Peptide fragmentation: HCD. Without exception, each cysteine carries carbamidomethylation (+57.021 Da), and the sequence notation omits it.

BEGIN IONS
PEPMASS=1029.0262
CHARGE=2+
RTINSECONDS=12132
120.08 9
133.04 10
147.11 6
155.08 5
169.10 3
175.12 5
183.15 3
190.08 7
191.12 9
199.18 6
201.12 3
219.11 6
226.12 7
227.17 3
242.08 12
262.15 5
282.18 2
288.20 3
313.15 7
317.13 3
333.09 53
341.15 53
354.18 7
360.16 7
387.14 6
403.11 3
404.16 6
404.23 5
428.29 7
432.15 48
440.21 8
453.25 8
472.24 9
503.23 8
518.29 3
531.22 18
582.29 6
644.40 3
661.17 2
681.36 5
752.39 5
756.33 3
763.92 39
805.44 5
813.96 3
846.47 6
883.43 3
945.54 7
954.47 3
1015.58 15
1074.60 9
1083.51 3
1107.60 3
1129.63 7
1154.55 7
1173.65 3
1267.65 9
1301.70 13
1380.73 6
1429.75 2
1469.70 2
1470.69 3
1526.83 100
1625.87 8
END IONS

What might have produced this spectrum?
DGCVVPGAGAVEVAMAEALIK
P(correct): 99%

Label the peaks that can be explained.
{"y16+": 1526.83, "b3+": 333.09, "b4+": 432.15, "y16++": 763.92, "b5+": 531.22, "y13+": 1301.70, "Imm-C(cam)": 133.04, "y10+": 1074.60, "a5+": 503.23, "y17+": 1625.87, "int(PGAGAV)": 453.25, "int(PGAGA)": 354.18, "int(PGA)": 226.12, "y9+": 945.54, "y1+": 147.11, "a4+": 404.16, "int(LI-CO)": 199.18, "y8+": 846.47, "int(PG)": 155.08, "int(LI)": 227.17, "int(GCV)": 317.13, "b8+": 756.33, "y11+": 1173.65, "y6+": 644.40}

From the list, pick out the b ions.
b3, b4, b5 and b8.